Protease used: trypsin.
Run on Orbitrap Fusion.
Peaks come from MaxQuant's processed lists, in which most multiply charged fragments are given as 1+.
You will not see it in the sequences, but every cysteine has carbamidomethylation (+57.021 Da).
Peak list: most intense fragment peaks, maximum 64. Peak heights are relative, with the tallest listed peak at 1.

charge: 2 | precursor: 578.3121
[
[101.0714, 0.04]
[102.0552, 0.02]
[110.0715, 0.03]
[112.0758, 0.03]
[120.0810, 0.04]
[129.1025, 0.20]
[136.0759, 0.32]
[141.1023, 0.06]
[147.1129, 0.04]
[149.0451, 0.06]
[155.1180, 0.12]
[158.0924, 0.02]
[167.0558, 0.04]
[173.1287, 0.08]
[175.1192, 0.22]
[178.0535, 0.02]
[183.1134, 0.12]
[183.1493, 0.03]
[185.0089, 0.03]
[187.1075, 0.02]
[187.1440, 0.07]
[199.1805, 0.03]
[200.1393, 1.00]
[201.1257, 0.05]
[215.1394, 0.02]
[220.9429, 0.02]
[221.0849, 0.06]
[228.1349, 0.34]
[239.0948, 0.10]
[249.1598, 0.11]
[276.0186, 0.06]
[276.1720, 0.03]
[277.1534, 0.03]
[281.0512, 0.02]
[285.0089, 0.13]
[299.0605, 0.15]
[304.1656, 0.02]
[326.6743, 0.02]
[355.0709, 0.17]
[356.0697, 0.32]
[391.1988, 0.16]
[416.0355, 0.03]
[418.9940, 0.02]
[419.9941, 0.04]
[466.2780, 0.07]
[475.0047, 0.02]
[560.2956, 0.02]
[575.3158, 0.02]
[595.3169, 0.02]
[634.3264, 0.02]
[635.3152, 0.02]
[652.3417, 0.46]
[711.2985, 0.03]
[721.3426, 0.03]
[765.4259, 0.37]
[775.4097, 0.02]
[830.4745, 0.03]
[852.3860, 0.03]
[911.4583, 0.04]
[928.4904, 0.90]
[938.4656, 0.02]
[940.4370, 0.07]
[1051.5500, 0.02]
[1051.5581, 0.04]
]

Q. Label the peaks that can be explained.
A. 175.1192 = y1+ +R; 466.2780 = y3+ +YK; 595.3169 = y4+ +E; 652.3417 = y5+ +G; 326.6743 = y5++; 765.4259 = y6+ +L; 928.4904 = y7+ +Y; 228.1349 = b2+ +NI; 391.1988 = b3+ +Y; 158.0924 = y1-NH3+; 634.3264 = y5-H2O+; 635.3152 = y5-NH3+; 911.4583 = y7-NH3+; 200.1393 = a2+; 249.1598 = internal-IY-CO; 277.1534 = internal-IY; 102.0552 = immonium E; 136.0759 = immonium Y

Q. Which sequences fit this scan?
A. {"NIYLGEYKR": "99%"}

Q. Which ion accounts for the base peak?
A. The peak at m/z 200.1393 belongs to a2+, i.e. the first 2 residues (NI), charge 1+, minus CO.

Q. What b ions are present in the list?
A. b2 and b3.